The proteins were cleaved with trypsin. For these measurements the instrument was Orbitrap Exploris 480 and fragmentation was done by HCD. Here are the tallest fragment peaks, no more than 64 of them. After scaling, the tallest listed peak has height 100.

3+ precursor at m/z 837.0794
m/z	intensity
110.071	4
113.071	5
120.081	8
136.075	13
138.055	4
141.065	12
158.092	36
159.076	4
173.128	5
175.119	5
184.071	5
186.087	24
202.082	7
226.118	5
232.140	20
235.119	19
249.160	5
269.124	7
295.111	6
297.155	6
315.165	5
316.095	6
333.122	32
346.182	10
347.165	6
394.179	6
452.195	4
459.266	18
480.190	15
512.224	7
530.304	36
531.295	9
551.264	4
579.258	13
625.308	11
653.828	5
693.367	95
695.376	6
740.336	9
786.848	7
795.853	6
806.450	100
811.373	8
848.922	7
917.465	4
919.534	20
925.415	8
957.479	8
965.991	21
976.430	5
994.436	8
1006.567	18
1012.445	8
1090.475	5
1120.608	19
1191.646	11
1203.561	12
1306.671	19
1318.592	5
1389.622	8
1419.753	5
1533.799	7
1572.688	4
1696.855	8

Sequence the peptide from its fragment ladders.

For the precursor at m/z 837.0794 in charge state 3+, the neutral mass is 2508.216 Da.

y series from the C-terminal end, starting value H2O + H+ (19.018):
y1 175.119: +156.101 = R
y2 232.140: +57.021 = G
y3 346.182: +114.042 = N
y4 459.266: +113.084 = L/I
y5 530.304: +71.038 = A
y6 693.367: +163.063 = Y
y7 806.450: +113.083 = L/I
y8 919.534: +113.084 = L/I
y9 1006.567: +87.033 = S
y10 1120.608: +114.041 = N
y11 1191.646: +71.038 = A
y12 1306.671: +115.025 = a mass that would fit D
y13 1419.753: +113.082 = L/I
y14 1533.799: +114.046 = N
y15 1696.855: +163.056 = Y
End of the y ladder to MH+: 812.37 = an open gap

The b series is read from the N-terminus and starts from a proton (1.007):
b2 186.087: +185.080 = a gap, perhaps A + N, or G + Q
b3 333.122: +147.035 = M(+15.99)
b4 480.190: +147.068 = F
b5 579.258: +99.068 = V
b ion 976.430: +397.172 = an open gap
b ion 1090.475: +114.045 = N
b ion 1203.561: +113.086 = L/I
b ion 1318.592: +115.031 = a mass that would fit D
b ion 1389.622: +71.030 = A

From b 579.258, y 1696.855 and the neutral mass: 234.12 = a gap, perhaps A + Y, or F + S, or H + P

Putting the steps together: {185.080}M[+15.9949]FV{234.12}YNL{115.031}ANSLLYALNGR. This is not a full sequence. Leu and Ile weigh the same, so both are written L.

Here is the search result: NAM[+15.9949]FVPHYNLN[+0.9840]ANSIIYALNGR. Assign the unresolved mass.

NA accounts for the 185.080 gap (calc. 185.080).
PH accounts for the 234.12 gap (calc. 234.112).
N[+0.9840] accounts for the 115.031 gap (calc. 115.027).
Its calculated mass is 2508.222 Da, and the precursor gives 2508.216.

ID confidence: almost certain, 99%
Matched peaks: 110.071 is imm(H), 120.081 is imm(F), 136.075 is imm(Y), 158.092 is a2, 175.119 is y1, 184.071 is int. NS-H2O, 186.087 is b2, 202.082 is int. NS, 232.140 is y2, 235.119 is int. PH, 269.124 is b3-CH4SO, 295.111 is int. M[+15.9949]F, 297.155 is int. NSI-H2O, 315.165 is int. NSI, 316.095 is b3-NH3, 333.122 is b3, 346.182 is y3, 394.179 is int. M[+15.9949]FV, 452.195 is a4, 459.266 is y4, 480.190 is b4, 512.224 is int. PHYN, 530.304 is y5, 551.264 is a5, 579.258 is b5, 625.308 is int. PHYNL, 693.367 is y6, 740.336 is int. PHYNLN[+0.9840], 786.848 is b14-H2O²⁺, 795.853 is b14²⁺, 806.450 is y7, 917.465 is y16²⁺, 919.534 is y8, 957.479 is y17-NH3²⁺, 965.991 is y17²⁺, 976.430 is b8, 1006.567 is y9, 1090.475 is b9, 1120.608 is y10, 1191.646 is y11, 1203.561 is b10, 1306.671 is y12, 1318.592 is b11, 1389.622 is b12, 1419.753 is y13, 1533.799 is y14, 1572.688 is b14-H2O, 1696.855 is y15